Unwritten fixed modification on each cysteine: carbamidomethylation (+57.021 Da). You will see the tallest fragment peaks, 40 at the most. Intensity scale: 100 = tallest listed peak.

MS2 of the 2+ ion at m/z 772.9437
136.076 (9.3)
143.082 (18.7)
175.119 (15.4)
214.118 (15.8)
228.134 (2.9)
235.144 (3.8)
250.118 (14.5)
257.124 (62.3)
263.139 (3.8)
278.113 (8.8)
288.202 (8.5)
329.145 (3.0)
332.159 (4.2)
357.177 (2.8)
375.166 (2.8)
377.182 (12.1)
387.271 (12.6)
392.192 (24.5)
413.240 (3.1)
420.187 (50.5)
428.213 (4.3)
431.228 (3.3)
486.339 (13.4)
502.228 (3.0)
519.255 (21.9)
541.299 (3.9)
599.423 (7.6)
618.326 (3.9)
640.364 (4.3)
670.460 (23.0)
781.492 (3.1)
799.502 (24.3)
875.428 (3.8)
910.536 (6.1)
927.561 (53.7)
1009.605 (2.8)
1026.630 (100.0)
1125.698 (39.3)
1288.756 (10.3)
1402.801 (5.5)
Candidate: (carb)-VNYVVQEAIVVIR [almost certain, 99%]
Calculated mass: 1543.8722 Da | Precursor error: +0.4 ppm | Matched intensity: 94% | Cleavages seen: 12 of 12 | Species: Homo sapiens
Peaks accounted for: Y immonium at 136.076, b1+ at 143.082, y1+ at 175.119, VQ internal at 228.134, YV-CO internal at 235.144, NY-CO internal at 250.118, b2+ at 257.124, YV internal at 263.139, NY internal at 278.113, y2+ at 288.202, QEA internal at 329.145, VQE internal at 357.177, NYV internal at 377.182, y3+ at 387.271, a3+ at 392.192, EAIV internal at 413.240, b3+ at 420.187, VQEA internal at 428.213, y4+ at 486.339, b4-NH3+ at 502.228, b4+ at 519.255, y5+ at 599.423, b5+ at 618.326, y6+ at 670.460, y7-H2O+ at 781.492, y7+ at 799.502, b7+ at 875.428, y8-NH3+ at 910.536, y8+ at 927.561, y9-NH3+ at 1009.605, y9+ at 1026.630, y10+ at 1125.698, y11+ at 1288.756, y12+ at 1402.801

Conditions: The sample analysed here came from Homo sapiens. Sample conditions: clinical group: histologically normal; time: adult; material: CD4+ T cells; extract: basic reversed-phase peptide fractionation; method: basic reversed-phase fractionation, LTQ Orbitrap Elite; fraction: 15. The peptides result from digestion with trypsin. The method of fragmentation was HCD.